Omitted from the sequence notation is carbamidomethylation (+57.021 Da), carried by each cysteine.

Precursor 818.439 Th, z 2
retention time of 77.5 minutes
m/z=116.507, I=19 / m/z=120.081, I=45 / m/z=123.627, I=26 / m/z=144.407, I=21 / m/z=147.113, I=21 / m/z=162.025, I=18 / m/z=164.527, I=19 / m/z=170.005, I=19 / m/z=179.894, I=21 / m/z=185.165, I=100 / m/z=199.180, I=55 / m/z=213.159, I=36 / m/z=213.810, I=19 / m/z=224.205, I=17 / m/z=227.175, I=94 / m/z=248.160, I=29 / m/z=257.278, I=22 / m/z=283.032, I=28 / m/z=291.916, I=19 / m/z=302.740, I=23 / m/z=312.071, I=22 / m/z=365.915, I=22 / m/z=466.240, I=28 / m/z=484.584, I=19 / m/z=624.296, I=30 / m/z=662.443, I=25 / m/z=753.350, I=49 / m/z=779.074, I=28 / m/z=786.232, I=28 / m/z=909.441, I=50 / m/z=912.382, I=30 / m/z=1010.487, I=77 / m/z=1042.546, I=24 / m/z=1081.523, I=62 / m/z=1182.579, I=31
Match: IIINTATGVTADYAGR
Confidence: 0.90
Molecular formula: C71H118N20O24; Theoretical neutral mass: 1634.8628 Da; Matched intensity: 38%; Bonds covered: 7 of 15; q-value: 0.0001; Source protein: Carcinoembryonic antigen-related cell adhesion molecule 6-like (LOC115568104, A0A671W9N7); Protein positions: 61-76; Organism: Sparus aurata; Order not shown by the fragments: I3-N4, G8-V9, T10-D12, Y13-R16
What each peak is: {"466.240": "y4", "753.350": "y7", "909.441": "y9", "1010.487": "y10", "1081.523": "y11", "1182.579": "y12", "227.175": "b2", "199.180": "a2"}

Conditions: Sample origin: Sparus aurata. Sample details: material: liver; trial: net handling; time: 45 days. Protein digestion was performed with trypsin. Instrument used: Q Exactive.